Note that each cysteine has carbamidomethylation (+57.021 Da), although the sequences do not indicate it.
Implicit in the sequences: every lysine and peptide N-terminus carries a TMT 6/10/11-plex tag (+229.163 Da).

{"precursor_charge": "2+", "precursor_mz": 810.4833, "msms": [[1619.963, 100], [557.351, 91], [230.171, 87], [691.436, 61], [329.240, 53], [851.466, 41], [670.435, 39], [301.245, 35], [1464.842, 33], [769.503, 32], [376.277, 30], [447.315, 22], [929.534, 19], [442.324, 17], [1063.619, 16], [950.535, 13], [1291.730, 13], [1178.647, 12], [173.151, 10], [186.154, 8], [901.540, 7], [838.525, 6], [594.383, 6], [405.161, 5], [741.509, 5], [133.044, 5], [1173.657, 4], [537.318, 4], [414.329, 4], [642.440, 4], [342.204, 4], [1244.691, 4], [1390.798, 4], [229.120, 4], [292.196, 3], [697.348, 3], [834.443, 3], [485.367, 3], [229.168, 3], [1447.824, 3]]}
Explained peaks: 376.277 (y1) | 447.315 (y2) | 594.383 (y3) | 691.436 (y4) | 851.466 (y5) | 950.535 (y6) | 1063.619 (y7) | 1178.647 (y8) | 1291.730 (y9) | 329.240 (b1) | 442.324 (b2) | 557.351 (b3) | 670.435 (b4) | 769.503 (b5) | 929.534 (b6) | 1173.657 (b8) | 1244.691 (b9) | 834.443 (y5-NH3) | 301.245 (a1) | 414.329 (a2) | 642.440 (a4) | 741.509 (a5) | 901.540 (a6) | 1619.963 (p) | 229.120 (int(ID)) | 342.204 (int(IDL)) | 405.161 (int(CPF)) | 133.044 (immonium C(cam)) | 230.171 (whole tag)
Candidates:
1. VIDLVCPFAK, very high
Modified residues: only the fixed ones; Formula: C70[13C]8H128N14[15N]2O18S; Theoretical neutral mass: 1618.9522 Da; Precursor mass error: -0.1 ppm; Cleavages seen: 9 of 9; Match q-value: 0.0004; Source protein: ATP synthase subunit beta (atpD, Q0K5M7); Position in protein: 139-148; Protein's organism: Cupriavidus necator

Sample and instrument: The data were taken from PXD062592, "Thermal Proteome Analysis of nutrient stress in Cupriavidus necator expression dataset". Sample origin: Cupriavidus necator H16. Recorded for this sample: strain: H16; material: cells. Digestion was done with trypsin. What were the spectra measured on? Q Exactive. Fragment m/z values are singly charged equivalents where a charge could be assigned, and as recorded otherwise.